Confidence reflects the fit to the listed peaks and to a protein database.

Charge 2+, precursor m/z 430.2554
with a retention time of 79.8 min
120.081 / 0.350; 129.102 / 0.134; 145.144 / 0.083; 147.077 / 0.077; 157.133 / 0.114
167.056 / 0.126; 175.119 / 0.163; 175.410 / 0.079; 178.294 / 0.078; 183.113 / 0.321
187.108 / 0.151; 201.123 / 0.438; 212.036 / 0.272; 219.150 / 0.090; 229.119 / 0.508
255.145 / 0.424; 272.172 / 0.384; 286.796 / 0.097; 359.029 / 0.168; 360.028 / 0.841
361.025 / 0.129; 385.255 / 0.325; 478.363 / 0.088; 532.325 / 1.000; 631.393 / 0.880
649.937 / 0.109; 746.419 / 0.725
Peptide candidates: {"LDVFLPR": "99%"}
Monoisotopic mass: 858.4963 Da
Intensity explained: 64%
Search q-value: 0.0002
Precursor neutral mass: 858.496 Da
Termini: one end was not made by the enzyme
Stretches of unproven order: none
Fragment matches: {"F immonium": 120.081, "y1": 175.119, "a2": 201.123, "b2": 229.119, "y2-17": 255.145, "y2": 272.172, "y3": 385.255, "y4": 532.325, "y5": 631.393, "y6": 746.419}

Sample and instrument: Sample organism: Homo sapiens. Experimental condition: material: brain microvessels; extract: tryptic peptides (FASP). The proteins were cleaved with trypsin. The instrument was Q Exactive HF, and the fragmentation method was HCD.